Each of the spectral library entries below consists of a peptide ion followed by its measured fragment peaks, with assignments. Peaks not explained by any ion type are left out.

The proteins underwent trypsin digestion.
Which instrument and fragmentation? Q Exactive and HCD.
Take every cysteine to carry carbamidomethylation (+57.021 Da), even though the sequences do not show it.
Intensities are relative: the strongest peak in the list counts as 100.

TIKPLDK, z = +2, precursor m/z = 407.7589
129.103 : 100 = y1-H2O | 86.097 : 62 = immonium L/I | 187.145 : 45 = a2 | 84.082 : 38 = immonium K-NH3 | 70.066 : 25 = immonium P |
472.278 : 23 = y4 | 147.113 : 22 = y1 | 600.374 : 16 = y5 | 74.061 : 13 = a1 | 215.140 : 12 = b2 |
130.087 : 8 = y1-NH3 | 262.141 : 7 = y2 | 454.268 : 5 = y4-H2O | 357.233 : 4 = y6^2 | 582.360 : 4 = y5-H2O |
326.172 : 4 = int. PLD | 88.040 : 4 = immonium D | 300.691 : 3 = y5^2 | 244.130 : 3 = y2-H2O
How sure: very high, 98%